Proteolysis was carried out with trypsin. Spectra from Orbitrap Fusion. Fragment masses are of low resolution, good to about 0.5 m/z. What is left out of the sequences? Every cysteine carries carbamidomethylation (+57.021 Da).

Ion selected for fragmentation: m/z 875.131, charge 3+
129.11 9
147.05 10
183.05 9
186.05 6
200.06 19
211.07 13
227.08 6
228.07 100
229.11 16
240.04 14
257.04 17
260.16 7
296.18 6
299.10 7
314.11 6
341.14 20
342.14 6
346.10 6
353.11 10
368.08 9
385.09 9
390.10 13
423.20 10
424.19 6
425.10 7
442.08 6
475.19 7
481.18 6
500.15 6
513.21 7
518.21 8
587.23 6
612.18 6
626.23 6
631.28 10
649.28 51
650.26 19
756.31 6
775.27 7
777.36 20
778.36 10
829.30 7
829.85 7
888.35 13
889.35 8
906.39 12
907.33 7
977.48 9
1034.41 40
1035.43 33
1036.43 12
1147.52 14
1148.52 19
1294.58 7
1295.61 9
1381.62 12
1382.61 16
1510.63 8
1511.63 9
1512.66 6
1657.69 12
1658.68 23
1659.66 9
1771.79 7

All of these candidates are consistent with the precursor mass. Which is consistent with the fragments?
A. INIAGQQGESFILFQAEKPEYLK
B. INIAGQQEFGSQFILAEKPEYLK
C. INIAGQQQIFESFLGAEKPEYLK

Pick C, INIAGQQQIFESFLGAEKPEYLK.

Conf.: 0.99
Ions assigned:
y1-H2O 129.11
y1 147.05
a2 200.06
b2-NH3 211.07
b2 228.07
y2 260.16
b6^2 299.10
b3 341.14
y3 423.20
y9^2 518.21
y5-H2O 631.28
y5 649.28
y5 M+1 650.26
y6 777.36
y6 M+1 778.36
y14^2 829.30
y7-H2O 888.35
y7 906.39
y7 M+1 907.33
y8 977.48
y9 1034.41
y9 M+1 1035.43
y10 1147.52
y11 1294.58
y12 1381.62
y13 1510.63
y14 1657.69